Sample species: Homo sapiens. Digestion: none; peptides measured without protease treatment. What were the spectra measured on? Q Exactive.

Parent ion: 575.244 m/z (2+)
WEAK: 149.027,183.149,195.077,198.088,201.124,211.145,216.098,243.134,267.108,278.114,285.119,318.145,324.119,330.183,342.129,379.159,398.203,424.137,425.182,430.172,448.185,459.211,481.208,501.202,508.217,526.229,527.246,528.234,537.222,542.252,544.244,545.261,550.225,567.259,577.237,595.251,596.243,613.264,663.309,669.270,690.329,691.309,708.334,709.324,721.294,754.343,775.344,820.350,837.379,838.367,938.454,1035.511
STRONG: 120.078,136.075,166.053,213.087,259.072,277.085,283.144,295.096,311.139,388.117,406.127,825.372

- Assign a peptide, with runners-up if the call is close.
  FYNTSIEEM[Oxidation] - 0.99

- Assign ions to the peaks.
  120.08 immonium F, 136.08 immonium Y, 166.05 y1, 198.09 int(NT-H2O), 201.12 int(SI), 216.10 int(NT), 243.13 int(IE), 277.09 y2-H2O, 278.11 int(YN), 283.14 a2, 295.10 y2, 311.14 b2, 379.16 int(YNT), 406.13 y3-H2O, 424.14 y3, 425.18 b3, 459.21 int(SIEE), 508.22 b4-H2O, 526.23 b4, 537.22 y4, 595.25 b5-H2O, 613.26 b5, 708.33 b6-H2O, 709.32 b6-NH3, 775.34 y7-CH4SO, 837.38 b7-H2O, 838.37 b7-NH3

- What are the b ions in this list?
  b2, b3, b4 and b5.